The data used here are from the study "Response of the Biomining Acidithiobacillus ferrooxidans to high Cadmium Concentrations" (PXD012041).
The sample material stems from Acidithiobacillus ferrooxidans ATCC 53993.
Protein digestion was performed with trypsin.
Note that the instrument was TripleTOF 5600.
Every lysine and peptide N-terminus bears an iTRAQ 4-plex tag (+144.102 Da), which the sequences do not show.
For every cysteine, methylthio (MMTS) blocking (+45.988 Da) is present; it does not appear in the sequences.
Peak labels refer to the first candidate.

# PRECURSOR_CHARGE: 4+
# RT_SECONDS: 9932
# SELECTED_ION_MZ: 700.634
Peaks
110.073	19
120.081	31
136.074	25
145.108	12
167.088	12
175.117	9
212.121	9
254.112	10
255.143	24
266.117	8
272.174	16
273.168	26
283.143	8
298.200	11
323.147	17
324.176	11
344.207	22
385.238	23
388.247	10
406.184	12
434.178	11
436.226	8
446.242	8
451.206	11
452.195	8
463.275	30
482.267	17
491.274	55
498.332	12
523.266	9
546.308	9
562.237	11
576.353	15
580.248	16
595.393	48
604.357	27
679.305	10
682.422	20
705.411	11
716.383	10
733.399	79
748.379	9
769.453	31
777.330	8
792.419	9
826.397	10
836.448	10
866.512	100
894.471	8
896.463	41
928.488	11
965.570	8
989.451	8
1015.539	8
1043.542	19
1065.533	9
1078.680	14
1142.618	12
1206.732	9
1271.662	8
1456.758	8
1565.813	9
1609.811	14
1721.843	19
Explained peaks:
  110.073 imm(H)
  120.081 imm(F)
  136.074 imm(Y)
  145.108 whole tag
  175.117 y_1
  255.143 y_2-NH3
  272.174 y_2
  273.168 b_1
  298.200 y_5++
  323.147 int. QGH
  344.207 b_2
  385.238 y_7++
  451.206 int. QGHQ
  463.275 a_3
  491.274 b_3
  498.332 y_4
  595.393 y_5
  604.357 b_4
  682.422 y_6
  705.411 a_5
  716.383 b_5-NH3
  733.399 b_5
  769.453 y_7
  866.512 y_8
  896.463 b_6
  965.570 y_9
  1015.539 a_7
  1043.542 b_7
  1078.680 y_10
  1142.618 b_8
  1206.732 y_11
  1271.662 b_9
  1721.843 b_13
Sequences that fit:
- QAFLEYFVEQGHQIVPSSPLIPR	99%
Matched intensity: 72%; Cleavages seen: 19 of 22; Precursor neutral mass: 2798.507 Da